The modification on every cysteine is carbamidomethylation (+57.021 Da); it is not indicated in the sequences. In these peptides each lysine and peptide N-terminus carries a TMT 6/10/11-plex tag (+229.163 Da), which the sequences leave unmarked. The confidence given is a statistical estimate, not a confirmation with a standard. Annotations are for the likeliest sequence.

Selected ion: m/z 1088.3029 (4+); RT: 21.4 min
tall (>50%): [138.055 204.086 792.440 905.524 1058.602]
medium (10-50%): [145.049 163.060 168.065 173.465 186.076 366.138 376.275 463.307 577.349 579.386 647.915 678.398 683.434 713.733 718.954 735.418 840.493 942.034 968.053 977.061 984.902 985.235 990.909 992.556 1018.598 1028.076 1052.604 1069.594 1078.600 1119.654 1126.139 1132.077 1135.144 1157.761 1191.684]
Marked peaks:
oxonium HexNAc fragment 138.055
oxonium HexNAc-2H2O 168.065
oxonium HexNAc-H2O 186.076
oxonium HexNAc 204.086
oxonium HexHexNAc 366.138
y1 376.275
y2 463.307
y3 577.349
b7++ 579.386
b8++ 647.915
y4 678.398
b9++ 683.434
b10++ 718.954
y5 735.418
y6 792.440
b12++ 840.493
y7 905.524
b15-H2O++ 968.053
b15++ 977.061
Y0+++ 990.909
y8 1018.598
Y1+++ 1058.602
y9 1119.654
b7 1157.761
Rank 1: KLSGVTIHAAN(HexNAc2Hex6)ETATILGGTNSK at M+1 (highly likely)
PTMs: an N-glycan of composition HexNAc2Hex6 on N11 | Chemical formula: C173[13C]12H313N34[15N]3O80 | Calculated mass: 4348.1875 Da | Explained intensity: 72% | Bond coverage: 14 of 22 | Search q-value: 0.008 | Source protein: Putative FAD binding protein (CTHT_0046740, G0S9Q6) | Location: 139-161 | Organism: Chaetomium thermophilum | Measured neutral mass: 4349.182 Da (M+1 peak) | Stretches of unproven order: K1-I7, N11-E12, T13-A14

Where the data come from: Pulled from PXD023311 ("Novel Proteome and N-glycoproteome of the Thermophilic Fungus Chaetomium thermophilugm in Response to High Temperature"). Taxonomy: Thermochaetoides thermophila. Digest: trypsin. Peptides were fragmented with HCD and the spectra were recorded on Q Exactive Plus.